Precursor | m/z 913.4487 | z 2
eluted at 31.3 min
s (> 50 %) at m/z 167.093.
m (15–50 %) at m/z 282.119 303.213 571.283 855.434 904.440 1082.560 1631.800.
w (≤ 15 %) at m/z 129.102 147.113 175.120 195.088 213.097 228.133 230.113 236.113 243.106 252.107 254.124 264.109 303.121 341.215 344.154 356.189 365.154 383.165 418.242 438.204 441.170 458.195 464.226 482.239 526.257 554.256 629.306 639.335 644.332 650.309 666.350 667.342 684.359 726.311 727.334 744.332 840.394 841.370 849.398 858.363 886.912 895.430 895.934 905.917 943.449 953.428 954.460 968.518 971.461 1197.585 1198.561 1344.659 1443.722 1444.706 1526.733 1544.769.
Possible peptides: {"H[Carbamidomethyl]STVFDNLPNPEDRK": "favoured", "[Carbamidomethyl]-HSTVFDNLPNPEDRK": "outside chance"}
Too few site-determining ions to place the modification firmly.
Ions assigned (best match): y1-H2O at 129.102, y1 at 147.113, a1 at 167.093, int. NL at 228.133, a2 at 254.124, b2-H2O at 264.109, b2 at 282.119, y2 at 303.213, b3-H2O at 365.154, b3 at 383.165, y3 at 418.242, b4-H2O at 464.226, b4 at 482.239, b5 at 629.306, y5 at 644.332, b6-H2O at 726.311, b6 at 744.332, b14^2+ at 840.394, y7 at 855.434, precursor-H2O^2+ at 904.440, y8 at 968.518, b8 at 971.461, y9 at 1082.560, y10 at 1197.585, y11 at 1344.659, y12 at 1443.722, y13 at 1544.769, y14 at 1631.800

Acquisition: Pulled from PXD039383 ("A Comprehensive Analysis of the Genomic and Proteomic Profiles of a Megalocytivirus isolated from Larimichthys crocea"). Sample from Megalocytivirus sp. Sample conditions: strain: FD201807; material: supernatant of virus-infected cells; genome: OQ475017. Cleavage enzyme: trypsin. Fragmentation by HCD; spectra measured on Q Exactive HF.